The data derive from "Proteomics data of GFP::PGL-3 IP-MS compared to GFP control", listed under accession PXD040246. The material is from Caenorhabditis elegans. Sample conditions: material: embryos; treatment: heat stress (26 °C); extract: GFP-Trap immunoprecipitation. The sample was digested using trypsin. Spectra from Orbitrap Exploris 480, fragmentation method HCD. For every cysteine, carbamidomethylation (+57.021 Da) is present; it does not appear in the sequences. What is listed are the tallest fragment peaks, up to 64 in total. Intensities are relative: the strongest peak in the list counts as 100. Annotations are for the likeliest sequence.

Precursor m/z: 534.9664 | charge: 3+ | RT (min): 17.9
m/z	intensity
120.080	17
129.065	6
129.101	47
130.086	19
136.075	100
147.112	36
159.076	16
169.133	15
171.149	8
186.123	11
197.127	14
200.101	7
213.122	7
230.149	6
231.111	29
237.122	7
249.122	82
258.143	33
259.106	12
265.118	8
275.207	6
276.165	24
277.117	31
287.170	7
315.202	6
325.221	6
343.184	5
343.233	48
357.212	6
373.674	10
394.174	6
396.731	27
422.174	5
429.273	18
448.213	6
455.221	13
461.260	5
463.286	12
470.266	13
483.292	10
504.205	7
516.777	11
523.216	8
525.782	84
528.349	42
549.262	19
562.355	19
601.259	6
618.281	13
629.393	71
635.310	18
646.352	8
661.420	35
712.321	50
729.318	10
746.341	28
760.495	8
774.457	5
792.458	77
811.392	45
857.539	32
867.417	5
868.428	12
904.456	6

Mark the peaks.
* 129.101 = y1-18
* 130.086 = y1-17
* 136.075 = imm Y
* 147.112 = y1
* 275.207 = y2
* 373.674 = b6^2
* 429.273 = y8^2
* 455.221 = b4
* 463.286 = y4
* 504.205 = internal-PDYQ
* 562.355 = y5
* 601.259 = b5-17
* 618.281 = b5
* 661.420 = y6
* 729.318 = b6-17
* 746.341 = b6
* 760.495 = y7
* 857.539 = y8

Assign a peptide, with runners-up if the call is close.
KNPDYQPVVVSTKK
How sure: 99%
Close rivals: none found

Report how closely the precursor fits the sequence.
Calc. m/z 534.9665, error -0.2 ppm.

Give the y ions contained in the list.
y1, y2, y4, y5, y6, y7 and y8.

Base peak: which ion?
It is imm Y at m/z 136.075: the immonium ion of tyrosine.

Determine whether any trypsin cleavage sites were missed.
Missed cleavage count: 2; located after K1 and K13.